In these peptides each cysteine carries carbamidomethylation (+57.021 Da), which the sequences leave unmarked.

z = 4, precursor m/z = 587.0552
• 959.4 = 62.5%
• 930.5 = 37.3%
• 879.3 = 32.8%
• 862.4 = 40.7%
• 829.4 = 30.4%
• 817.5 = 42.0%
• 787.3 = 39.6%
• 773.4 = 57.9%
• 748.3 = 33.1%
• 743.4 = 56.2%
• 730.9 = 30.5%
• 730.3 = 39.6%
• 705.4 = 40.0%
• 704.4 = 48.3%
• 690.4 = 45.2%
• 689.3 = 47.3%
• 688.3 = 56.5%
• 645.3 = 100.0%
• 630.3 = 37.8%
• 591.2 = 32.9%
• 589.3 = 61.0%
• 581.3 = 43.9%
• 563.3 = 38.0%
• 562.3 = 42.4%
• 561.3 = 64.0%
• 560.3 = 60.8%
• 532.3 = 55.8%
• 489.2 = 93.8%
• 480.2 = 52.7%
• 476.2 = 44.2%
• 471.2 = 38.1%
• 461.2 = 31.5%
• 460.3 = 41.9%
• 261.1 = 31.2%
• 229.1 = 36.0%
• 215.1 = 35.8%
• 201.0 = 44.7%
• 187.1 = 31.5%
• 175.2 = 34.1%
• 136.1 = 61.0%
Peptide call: M(+15.99)RGQVGQLYTGHALIDLSQNK
Confidence in the match: 99%
PTMs: oxidation on M1 | Formula: C100H165N31O32S | Calculated monoisotopic mass: 2344.1958 Da | Precursor mass error: -1.7 ppm | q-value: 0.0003 | Protein: Nucleoside triphosphate pyrophosphatase (Tery_0163, Q11A17) | Residues: 105-125 | Taxon: Trichodesmium erythraeum | Observed mass: 2344.192 Da
Fragment annotation:
  261.1 y2
  476.2 y4
  589.3 y5
  704.4 y6
  817.5 y7
  930.5 y8
  730.3 y13^2
  787.3 y14^2
  489.2 b4
  645.3 b6
  773.4 b7
  471.2 b4-H2O
  879.3 b16^2 or y16^2
  136.1 Y immonium

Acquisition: The analysed material came from Trichodesmium erythraeum IMS101. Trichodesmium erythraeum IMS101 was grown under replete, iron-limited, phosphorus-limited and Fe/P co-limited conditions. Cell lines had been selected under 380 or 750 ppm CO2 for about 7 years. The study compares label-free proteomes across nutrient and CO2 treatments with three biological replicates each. Recorded for this sample: strain: IMS101. Cleaved with trypsin. The instrument in this experiment was Orbitrap Fusion. Expect fragment mass errors of up to 0.5 m/z.